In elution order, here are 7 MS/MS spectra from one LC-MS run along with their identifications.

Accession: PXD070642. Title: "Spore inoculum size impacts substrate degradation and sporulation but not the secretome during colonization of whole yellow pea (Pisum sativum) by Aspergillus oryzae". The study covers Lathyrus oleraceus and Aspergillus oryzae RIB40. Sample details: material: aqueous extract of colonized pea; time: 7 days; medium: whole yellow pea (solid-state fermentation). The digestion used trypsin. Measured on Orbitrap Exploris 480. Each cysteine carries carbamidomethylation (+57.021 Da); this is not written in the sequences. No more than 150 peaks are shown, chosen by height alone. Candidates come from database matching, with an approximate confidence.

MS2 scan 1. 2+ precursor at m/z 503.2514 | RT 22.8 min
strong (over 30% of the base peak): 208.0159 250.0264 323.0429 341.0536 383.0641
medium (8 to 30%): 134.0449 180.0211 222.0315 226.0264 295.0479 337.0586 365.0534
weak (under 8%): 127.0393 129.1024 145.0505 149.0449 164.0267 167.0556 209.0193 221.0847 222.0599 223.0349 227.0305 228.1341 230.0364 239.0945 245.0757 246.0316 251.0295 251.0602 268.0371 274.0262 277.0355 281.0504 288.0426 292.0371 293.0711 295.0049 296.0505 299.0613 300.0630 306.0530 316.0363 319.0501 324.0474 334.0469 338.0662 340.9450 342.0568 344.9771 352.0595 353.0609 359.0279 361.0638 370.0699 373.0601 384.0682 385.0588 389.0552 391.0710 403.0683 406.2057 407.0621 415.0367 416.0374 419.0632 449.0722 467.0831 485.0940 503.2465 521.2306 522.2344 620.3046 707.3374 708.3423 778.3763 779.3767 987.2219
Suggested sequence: GGIASVDSSGR - fairly confident, 90%
Modified residues: none
Precursor mass error: -0.4 ppm
Stretches of unproven order: G1-I3, S8-R11
Peaks accounted for: 228.1341 (b3) | 406.2057 (y4) | 521.2306 (y5) | 522.2344 (y5 13C) | 620.3046 (y6) | 707.3374 (y7) | 708.3423 (y7 13C) | 778.3763 (y8) | 779.3767 (y8 13C)

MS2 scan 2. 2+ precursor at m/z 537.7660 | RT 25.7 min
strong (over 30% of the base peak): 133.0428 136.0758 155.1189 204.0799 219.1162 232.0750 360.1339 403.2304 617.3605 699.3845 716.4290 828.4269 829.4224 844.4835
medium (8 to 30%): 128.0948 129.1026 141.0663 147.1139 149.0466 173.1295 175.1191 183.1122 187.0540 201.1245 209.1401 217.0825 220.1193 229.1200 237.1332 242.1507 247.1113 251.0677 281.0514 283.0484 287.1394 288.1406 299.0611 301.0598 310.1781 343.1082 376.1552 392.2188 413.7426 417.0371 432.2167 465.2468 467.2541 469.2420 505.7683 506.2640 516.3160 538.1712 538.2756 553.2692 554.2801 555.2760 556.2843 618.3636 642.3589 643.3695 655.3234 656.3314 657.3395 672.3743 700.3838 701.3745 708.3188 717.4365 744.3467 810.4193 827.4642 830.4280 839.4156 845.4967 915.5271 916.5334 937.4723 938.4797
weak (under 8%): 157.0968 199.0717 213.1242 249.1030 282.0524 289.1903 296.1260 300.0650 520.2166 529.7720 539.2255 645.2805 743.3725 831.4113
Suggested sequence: M(ox)VEGPIQER - confident, 98%
Modified residues: oxidation on M1
Precursor mass error: -0.1 ppm
Stretches of unproven order: M1-V2, P5-I6, Q7-E8
Peaks accounted for: 175.1191 (y1) | 183.1122 (b2-64) | 219.1162 (a2) | 220.1193 (a2 13C) | 247.1113 (b2) | 287.1394 (y2-17) | 376.1552 (b3) | 432.2167 (y3) | 505.7683 (p-64^2) | 642.3589 (y5) | 699.3845 (y6) | 700.3838 (y6 13C) | 810.4193 (y7-18) | 828.4269 (y7)

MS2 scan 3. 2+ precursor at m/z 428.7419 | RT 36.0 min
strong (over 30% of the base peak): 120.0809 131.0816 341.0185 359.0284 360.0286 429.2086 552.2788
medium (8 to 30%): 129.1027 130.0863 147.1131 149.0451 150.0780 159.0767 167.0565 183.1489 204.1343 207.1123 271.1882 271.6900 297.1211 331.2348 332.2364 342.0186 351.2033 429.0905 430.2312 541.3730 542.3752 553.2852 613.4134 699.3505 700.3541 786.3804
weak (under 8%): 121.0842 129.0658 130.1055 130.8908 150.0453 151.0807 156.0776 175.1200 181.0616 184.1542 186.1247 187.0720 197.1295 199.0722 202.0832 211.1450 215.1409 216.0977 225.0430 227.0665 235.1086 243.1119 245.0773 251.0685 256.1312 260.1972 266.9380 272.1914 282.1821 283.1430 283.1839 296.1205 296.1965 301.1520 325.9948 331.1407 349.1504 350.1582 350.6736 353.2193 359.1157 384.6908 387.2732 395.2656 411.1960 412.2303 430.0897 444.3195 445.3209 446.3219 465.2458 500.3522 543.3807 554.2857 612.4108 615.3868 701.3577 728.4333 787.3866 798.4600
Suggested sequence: EDAPIALK - fairly confident, 90%
Modified residues: none
Precursor mass error: -1.1 ppm
Stretches of unproven order: E1-D2
Peaks accounted for: 129.1027 (y1-18) | 130.0863 (y1-17) | 130.1055 (y1-18 13C) | 147.1131 (y1) | 227.0665 (b2-18) | 245.0773 (b2) | 260.1972 (y2) | 271.1882 (y5^2) | 331.2348 (y3) | 444.3195 (y4) | 541.3730 (y5) | 612.4108 (y6)
Probable second peptide in the scan: ASFSNFGK (2+, m/z 429.21): 159.0767 (b2) | 204.1343 (y2) | 351.2033 (y3) | 465.2458 (y4) | 552.2788 (y5) | 699.3505 (y6) | 786.3804 (y7)

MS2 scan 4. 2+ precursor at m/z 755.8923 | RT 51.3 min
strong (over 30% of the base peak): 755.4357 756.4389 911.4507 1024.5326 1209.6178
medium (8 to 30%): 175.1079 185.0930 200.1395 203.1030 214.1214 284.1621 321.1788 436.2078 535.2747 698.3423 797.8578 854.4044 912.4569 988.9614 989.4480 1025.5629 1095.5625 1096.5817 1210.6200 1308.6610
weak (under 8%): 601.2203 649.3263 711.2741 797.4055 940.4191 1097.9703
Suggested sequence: TTVNALNVYVDSSK - confident, 99%
Modified residues: none
Precursor mass error: +1.7 ppm
Stretches of unproven order: S12-K14
Peaks accounted for: 175.1079 (a2) | 185.0930 (b2-18) | 203.1030 (b2) | 214.1214 (VN internal) | 284.1621 (b3-18) | 321.1788 (y3) | 436.2078 (y4) | 535.2747 (y5) | 698.3423 (y6) | 797.4055 (y7) | 911.4507 (y8) | 912.4569 (y8 13C) | 1024.5326 (y9) | 1095.5625 (y10) | 1209.6178 (y11) | 1210.6200 (y11 13C)

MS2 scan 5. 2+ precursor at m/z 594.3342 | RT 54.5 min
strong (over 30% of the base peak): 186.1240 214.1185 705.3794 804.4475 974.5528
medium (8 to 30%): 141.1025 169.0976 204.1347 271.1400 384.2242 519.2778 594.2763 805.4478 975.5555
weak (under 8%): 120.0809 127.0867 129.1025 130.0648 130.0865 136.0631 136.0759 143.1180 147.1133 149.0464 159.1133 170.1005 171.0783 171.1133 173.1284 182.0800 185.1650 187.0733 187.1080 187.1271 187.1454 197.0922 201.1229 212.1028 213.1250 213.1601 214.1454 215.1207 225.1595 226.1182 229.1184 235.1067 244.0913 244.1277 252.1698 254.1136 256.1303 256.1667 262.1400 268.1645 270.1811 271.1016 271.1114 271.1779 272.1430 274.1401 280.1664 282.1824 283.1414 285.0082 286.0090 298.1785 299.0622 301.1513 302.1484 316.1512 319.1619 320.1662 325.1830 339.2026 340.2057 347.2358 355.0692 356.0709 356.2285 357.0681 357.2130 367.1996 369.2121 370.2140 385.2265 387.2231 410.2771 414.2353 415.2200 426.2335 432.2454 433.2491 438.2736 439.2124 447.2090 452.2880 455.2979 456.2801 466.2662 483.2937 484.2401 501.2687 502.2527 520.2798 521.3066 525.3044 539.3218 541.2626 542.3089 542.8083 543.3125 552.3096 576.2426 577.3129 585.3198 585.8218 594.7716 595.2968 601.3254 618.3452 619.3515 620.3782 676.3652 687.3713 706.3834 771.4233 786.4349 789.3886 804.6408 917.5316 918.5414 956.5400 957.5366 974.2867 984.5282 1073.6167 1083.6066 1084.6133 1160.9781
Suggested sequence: NVGLVSVSLDGK - confident, 99%
Modified residues: none
Precursor mass error: -1.6 ppm
Stretches of unproven order: none
Peaks accounted for: 129.1025 (y1-18) | 130.0865 (y1-17) | 143.1180 (GL-28 internal) | 147.1133 (y1) | 171.1133 (GL internal) | 173.1284 (SL-28 internal) | 185.1650 (LV-28 internal) | 186.1240 (a2) | 187.1080 (y2-17) | 187.1271 (a2 13C) | 197.0922 (b2-17) | 201.1229 (SL internal) | 204.1347 (y2) | 213.1601 (LV internal) | 214.1185 (b2) | 215.1207 (b2 13C) | 229.1184 (LD internal) | 254.1136 (b3-17) | 256.1303 (SVS-18 internal) | 270.1811 (VGL internal) | 271.1400 (b3) | 272.1430 (b3 13C) | 274.1401 (SVS internal) | 301.1513 (y3-18) | 316.1512 (SLD internal) | 319.1619 (y3) | 320.1662 (y3 13C) | 356.2285 (a4) | 357.2130 (GLVS internal) | 367.1996 (b4-17) | 384.2242 (b4) | 385.2265 (b4 13C) | 387.2231 (SVSL internal) | 414.2353 (y4-18) | 415.2200 (y4-17) | 432.2454 (y4) | 433.2491 (y4 13C) | 455.2979 (a5) | 466.2662 (b5-17) | 483.2937 (b5) | 501.2687 (y5-18) | 502.2527 (y5-17) | 519.2778 (y5) | 520.2798 (y5 13C) | 552.3096 (b6-18) | 585.8218 (p-17^2) | 601.3254 (y6-17) | 618.3452 (y6) | 619.3515 (y6 13C) | 687.3713 (y7-18) | 705.3794 (y7) | 706.3834 (y7 13C) | 786.4349 (y8-18) | 804.4475 (y8) | 805.4478 (y8 13C) | 917.5316 (y9) | 918.5414 (y9 13C) | 956.5400 (y10-18) | 957.5366 (y10-18 13C) | 974.5528 (y10) | 975.5555 (y10 13C) | 984.5282 (b10) | 1073.6167 (y11)

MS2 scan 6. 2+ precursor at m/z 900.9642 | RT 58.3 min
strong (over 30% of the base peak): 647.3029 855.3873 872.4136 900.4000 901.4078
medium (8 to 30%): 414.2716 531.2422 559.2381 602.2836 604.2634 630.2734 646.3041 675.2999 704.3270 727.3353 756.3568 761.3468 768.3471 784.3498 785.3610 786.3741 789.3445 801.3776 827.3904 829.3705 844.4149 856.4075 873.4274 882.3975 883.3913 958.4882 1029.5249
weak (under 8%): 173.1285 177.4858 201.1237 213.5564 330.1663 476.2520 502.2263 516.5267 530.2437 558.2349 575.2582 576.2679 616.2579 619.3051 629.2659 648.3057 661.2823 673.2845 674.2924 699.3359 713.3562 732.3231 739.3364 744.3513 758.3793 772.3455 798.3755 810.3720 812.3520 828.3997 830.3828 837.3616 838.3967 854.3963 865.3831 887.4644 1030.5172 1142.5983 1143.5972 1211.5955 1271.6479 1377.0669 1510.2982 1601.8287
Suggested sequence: TVSELEIAAEETNPGLK - fairly confident, 90%
Modified residues: none
Precursor mass error: -0.8 ppm
Stretches of unproven order: T1-V2, S3-L5, A9-N13, P14-K17
Peaks accounted for: 173.1285 (a2) | 201.1237 (b2) | 414.2716 (y4) | 958.4882 (y9) | 1029.5249 (y10) | 1142.5983 (y11) | 1143.5972 (y11 13C) | 1271.6479 (y12)

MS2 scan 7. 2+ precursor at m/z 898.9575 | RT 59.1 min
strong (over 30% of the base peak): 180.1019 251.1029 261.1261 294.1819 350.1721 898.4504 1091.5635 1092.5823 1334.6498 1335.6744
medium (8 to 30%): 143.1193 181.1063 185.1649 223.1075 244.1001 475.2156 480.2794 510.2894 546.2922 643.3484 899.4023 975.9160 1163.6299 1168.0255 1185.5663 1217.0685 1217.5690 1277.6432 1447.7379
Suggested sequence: SYVIGDAPSQADVVTFK - fairly confident, 90%
Modified residues: none
Precursor mass error: +0.7 ppm
Stretches of unproven order: S1-Y2, D6-A7, P8-T15, F16-K17
Peaks accounted for: 223.1075 (a2) | 251.1029 (b2) | 294.1819 (y2) | 350.1721 (b3) | 546.2922 (y10^2) | 1091.5635 (y10) | 1277.6432 (y12) | 1334.6498 (y13) | 1447.7379 (y14)